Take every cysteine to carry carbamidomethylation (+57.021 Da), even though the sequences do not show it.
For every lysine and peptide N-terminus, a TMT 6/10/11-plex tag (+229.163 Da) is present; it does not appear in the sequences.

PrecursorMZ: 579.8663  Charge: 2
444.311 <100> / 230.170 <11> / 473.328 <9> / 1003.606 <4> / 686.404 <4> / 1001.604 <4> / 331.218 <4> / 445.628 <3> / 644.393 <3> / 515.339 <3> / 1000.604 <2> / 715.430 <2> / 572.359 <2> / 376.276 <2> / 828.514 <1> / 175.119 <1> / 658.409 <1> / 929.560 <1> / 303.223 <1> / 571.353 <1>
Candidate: TLAGNPK
Match probability: 0.99
Next best: none
Calculated mass: 1157.7174 Da
Mass error: +0.6 ppm
Explained intensity: 27%
Backbone bonds with an ion: 6 of 6
Precursor neutral mass: 1157.718 Da
Stretches of unproven order: none
Fragment annotation: y1 = 376.276; y2 = 473.328; y4 = 644.393; y5 = 715.430; y6 = 828.514; b1 = 331.218; b3 = 515.339; b4 = 572.359; b5 = 686.404; a1 = 303.223; a5 = 658.409; parent-NH3^2 = 571.353; whole tag = 230.170

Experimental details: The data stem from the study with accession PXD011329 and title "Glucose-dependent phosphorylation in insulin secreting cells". Biological source: Rattus norvegicus. Sample conditions: strain: INS-1E; material: cell lysate; medium: Krebs-Ringer bicarbonate HEPES buffer; multiplexed conditions: high glucose 16.7 mM and low glucose 2.5 mM at 5, 30 and 60 min. The proteins were cleaved with trypsin. Mass spectrometer used: LTQ Orbitrap Elite.